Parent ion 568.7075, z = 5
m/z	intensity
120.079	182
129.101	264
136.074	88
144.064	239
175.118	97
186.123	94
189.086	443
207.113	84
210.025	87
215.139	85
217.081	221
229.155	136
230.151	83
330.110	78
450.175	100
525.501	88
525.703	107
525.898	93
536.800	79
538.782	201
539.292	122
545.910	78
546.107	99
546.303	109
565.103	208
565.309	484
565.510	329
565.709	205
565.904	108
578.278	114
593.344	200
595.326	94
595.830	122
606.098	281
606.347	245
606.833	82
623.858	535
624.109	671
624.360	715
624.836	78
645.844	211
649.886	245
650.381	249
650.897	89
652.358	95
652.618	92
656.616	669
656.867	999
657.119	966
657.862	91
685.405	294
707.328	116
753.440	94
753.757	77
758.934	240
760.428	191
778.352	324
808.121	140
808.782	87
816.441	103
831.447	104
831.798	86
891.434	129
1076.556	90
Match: DTMAYEKRVLITKTLGKIAEKC(cam)DR
Estimated probability: 99%
Close rivals: nothing close
Modified residues: carbamidomethylation on C22
Error: -3.0 ppm
Explained intensity: 29%
Bond coverage: 12 of 23
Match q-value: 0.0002
Protein match: Secretoglobin family 1D member 1 (SCGB1D1, O95968)
Taxon: Homo sapiens
Neutral mass: 2838.501 Da
Residues the ladder does not order: D1-T2, M3-Y5, E6-I11, T12-K13, G16-K17, C22-D23
Peak annotations: {"precursor-NH3(5+)": 565.31, "a_2": 189.09, "precursor-NH3(5+) iso1": 565.51, "y_6": 778.35, "b_2": 217.08, "y_11(2+)": 645.84, "precursor-H2O(5+)": 565.10, "precursor-NH3(5+) iso2": 565.71, "y_9(2+)": 538.78, "y_13(2+)": 760.43, "y_7": 891.43, "y_10(2+) iso1": 595.83, "y_5": 707.33, "y_4": 578.28, "y_3": 450.18, "y_1": 175.12, "y_10(2+)": 595.33, "y_19(3+)": 753.44, "y_9": 1076.56, "Y immonium": 136.07, "b_3-H2O": 330.11}

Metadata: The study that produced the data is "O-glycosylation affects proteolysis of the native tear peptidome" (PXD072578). Sampled organism(s): Homo sapiens. Endogenous (native) tear fluid peptides were profiled to characterise circulating O-glycopeptides and how O-glycan proximity affects proteolytic cleavage. Tear fluid from two individual donors and one pooled sample was analysed label-free without enzymatic digestion. No protease was added before measurement. Which instrument and fragmentation? Orbitrap Eclipse and HCD.